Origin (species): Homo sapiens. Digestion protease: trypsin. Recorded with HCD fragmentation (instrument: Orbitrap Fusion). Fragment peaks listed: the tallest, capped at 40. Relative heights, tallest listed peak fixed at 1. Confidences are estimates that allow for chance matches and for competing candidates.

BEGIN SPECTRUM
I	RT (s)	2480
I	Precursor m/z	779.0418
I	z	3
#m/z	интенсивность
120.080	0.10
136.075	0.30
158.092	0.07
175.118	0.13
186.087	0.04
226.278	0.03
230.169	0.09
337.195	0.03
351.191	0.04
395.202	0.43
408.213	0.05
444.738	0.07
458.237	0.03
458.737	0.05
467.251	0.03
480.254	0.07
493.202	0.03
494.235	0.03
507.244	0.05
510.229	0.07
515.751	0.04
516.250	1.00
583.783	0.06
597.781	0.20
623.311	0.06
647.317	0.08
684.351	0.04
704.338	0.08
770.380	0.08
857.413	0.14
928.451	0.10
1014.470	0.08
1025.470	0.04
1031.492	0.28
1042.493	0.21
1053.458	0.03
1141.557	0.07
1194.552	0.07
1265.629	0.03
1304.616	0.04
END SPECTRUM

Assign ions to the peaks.
175.118 → y1
395.202 → y3
510.229 → y4
623.311 → y5
770.380 → y6
857.413 → y7
928.451 → y8
1042.493 → y9
1141.557 → y10
1304.616 → y11
351.191 → b4(2+)
408.213 → b5(2+)
458.737 → b6(2+)
1031.492 → b7
516.250 → b7(2+)
1194.552 → b8
597.781 → b8(2+)
647.317 → b9(2+)
704.338 → b10(2+)
158.092 → y1-NH3
493.202 → y4-NH3
1025.470 → y9-NH3
684.351 → b4-NH3
1014.470 → b7-NH3
507.244 → b7-H2O(2+)
186.087 → NA internal
120.080 → Imm-F
136.075 → Imm-Y
230.169 → tag ion

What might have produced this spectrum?
[+229.1629]-RGEENTDYVNASFIDGYR
Posterior probability: 99%